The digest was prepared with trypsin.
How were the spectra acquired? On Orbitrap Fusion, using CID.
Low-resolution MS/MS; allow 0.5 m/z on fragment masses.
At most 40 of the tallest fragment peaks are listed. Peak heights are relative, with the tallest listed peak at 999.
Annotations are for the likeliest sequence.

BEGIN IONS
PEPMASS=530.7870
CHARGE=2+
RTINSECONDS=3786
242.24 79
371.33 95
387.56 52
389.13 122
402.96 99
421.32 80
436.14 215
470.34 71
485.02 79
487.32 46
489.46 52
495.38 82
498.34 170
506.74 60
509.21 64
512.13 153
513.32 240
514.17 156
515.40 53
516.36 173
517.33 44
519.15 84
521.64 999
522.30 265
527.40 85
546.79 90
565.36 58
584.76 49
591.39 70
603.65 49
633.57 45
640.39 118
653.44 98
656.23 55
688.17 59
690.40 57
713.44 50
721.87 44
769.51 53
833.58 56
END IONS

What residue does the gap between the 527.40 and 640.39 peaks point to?
The residue matching the gap of 112.99 is leucine or isoleucine (L/I), residue mass 113.08.

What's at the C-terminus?
It is arginine (R).

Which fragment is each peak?
242.24 y(2)+ +GR[Label:13C(6)15N(4)], 371.33 y(3)+ +E, 470.34 y(4)+ +V, 527.40 y(5)+ +G, 640.39 y(6)+ +L, 421.32 b(4)+, 591.39 b(6)+ +LG, 690.40 b(7)+ +V, 516.36 b(5)-H2O+, 521.64 p-H2O++, 517.33 b(5)-H2O+ isotope

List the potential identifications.
GYTVLGVEGR[Label:13C(6)15N(4)] 0.99

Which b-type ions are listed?
b4, b6 and b7.

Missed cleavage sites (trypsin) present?
None were missed.

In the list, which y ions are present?
y2, y3, y4, y5 and y6.